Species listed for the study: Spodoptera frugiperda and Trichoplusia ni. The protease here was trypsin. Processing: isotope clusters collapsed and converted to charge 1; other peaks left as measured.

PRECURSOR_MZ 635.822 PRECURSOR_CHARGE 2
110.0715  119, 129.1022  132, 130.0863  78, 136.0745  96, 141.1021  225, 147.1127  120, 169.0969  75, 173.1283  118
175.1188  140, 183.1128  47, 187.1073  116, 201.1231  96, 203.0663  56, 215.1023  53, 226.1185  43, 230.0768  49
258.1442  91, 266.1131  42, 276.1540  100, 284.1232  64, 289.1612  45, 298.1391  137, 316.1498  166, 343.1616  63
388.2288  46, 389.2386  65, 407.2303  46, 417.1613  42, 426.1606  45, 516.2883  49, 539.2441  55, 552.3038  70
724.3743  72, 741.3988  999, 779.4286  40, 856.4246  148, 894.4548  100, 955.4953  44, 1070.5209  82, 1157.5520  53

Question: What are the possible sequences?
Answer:
1. LSDVDPQQVNR [99%]

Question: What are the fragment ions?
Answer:
- 175.1188: y1
- 289.1612: y2
- 388.2288: y3
- 516.2883: y4
- 741.3988: y6
- 856.4246: y7
- 955.4953: y8
- 1070.5209: y9
- 1157.5520: y10
- 201.1231: b2
- 316.1498: b3
- 724.3743: y6-NH3
- 183.1128: b2-H2O
- 298.1391: b3-H2O
- 173.1283: a2
- 187.1073: int DV-CO
- 203.0663: int SD
- 215.1023: int DV
- 226.1185: int PQ
- 417.1613: int SDVD

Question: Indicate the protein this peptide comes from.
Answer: SFRICE_000835 (SFRICE_000835, A0A2H1VKW7, Spodoptera frugiperda), residues 44 to 54.

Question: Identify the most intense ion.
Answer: Peak m/z 741.3988 -> y6: the last 6 residues (PQQVNR), charge 1+.

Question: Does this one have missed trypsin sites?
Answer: No.